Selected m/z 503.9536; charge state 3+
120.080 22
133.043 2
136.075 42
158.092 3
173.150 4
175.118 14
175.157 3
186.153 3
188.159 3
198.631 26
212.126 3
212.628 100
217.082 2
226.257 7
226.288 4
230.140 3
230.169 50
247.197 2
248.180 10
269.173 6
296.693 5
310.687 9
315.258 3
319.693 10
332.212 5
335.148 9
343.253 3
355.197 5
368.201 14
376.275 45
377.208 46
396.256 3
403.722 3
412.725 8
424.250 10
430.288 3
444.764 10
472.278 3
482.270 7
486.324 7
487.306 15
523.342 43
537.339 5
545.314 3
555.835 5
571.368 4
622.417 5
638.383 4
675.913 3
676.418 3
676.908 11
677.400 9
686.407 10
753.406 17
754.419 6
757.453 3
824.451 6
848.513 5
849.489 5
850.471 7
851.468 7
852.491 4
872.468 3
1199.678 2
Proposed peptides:
1. [TMT6plex]-H[Carbamidomethyl]LTDAYFK[TMT6plex] [fairly confident]
Mods: a TMT 6/10/11-plex tag on the N-terminus, carbamidomethylation on H1 and a TMT 6/10/11-plex tag on K8; Calculated mass: 1508.8393 Da; Precursor error: -0.2 ppm; Share of listed intensity explained: 66%; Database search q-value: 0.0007; Protein's organism: Homo sapiens
Ion assignments: y1 +K[TMT6plex] 376.275, y2 +F 523.342, y3 +Y 686.407, y4 +A 757.453, y5 +D 872.468, b1 +[TMT6plex]-H[Carbamidomethyl] 424.250, b1 2+ 212.628, b2 +L 537.339, b2 2+ 269.173, b3 +T 638.383, b3 2+ 319.693, b4 +D 753.406, b4 2+ 377.208, b5 +A 824.451, b5 2+ 412.725, b3-H2O 2+ 310.687, b4-H2O 2+ 368.201, b5-H2O 2+ 403.722, a1 396.256, internal TD 217.082, imm. F 120.080, imm. Y 136.075, cleaved tag 230.169

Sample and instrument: The sample was obtained from Homo sapiens. Sample details: strain: SaOS-2; material: osteosarcoma cells; tmt mix: MST4 overexpression and empty vector control, three replicates each. The proteins had been digested by trypsin. The instrument in this experiment was Orbitrap Fusion; ions were fragmented by HCD.